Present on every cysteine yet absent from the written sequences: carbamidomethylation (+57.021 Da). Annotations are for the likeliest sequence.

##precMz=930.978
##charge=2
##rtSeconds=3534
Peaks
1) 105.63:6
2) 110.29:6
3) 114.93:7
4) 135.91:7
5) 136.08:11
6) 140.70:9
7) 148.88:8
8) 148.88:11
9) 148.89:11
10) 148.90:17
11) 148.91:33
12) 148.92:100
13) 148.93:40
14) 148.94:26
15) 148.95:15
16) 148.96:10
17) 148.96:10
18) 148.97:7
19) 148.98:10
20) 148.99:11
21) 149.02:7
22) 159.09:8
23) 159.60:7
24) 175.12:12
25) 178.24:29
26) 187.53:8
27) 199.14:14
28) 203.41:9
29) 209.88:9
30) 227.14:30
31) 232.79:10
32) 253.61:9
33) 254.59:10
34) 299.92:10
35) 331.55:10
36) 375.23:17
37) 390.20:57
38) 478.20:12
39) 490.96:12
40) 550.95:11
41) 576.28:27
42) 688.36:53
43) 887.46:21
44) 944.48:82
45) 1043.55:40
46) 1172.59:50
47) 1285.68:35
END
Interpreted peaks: [(944.48, "y9"), (390.20, "b3"), (688.36, "y6"), (1172.59, "y11"), (1043.55, "y10"), (1285.68, "y12"), (227.14, "b2"), (576.28, "b4"), (887.46, "y8"), (375.23, "y3"), (199.14, "a2"), (175.12, "y1"), (136.08, "imm Y"), (159.09, "imm W")]
Match: [+42.0106]-ALYWLEVGAQPTDTVR (85%)
Modified residues: acetylation on the N-terminus
Theoretical neutral mass: 1859.9418 Da
Bond coverage: 10 of 15
Protein match: Small ribosomal subunit protein bS16 (rpsP, A0A2A6ECG5)
Location: 56-71
Taxon: Prevotella intermedia
Precursor neutral mass: 1859.941 Da
Order not shown by the fragments: A1-L2, A9-Q10, P11-D13, T14-V15

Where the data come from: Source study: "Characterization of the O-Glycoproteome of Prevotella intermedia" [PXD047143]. In terms of species, the sample is from Prevotella intermedia ATCC 25611 = DSM 20706. Recorded for this sample: strain: ATCC 25611. The protease here was trypsin. MS/MS acquired on Orbitrap Fusion Lumos.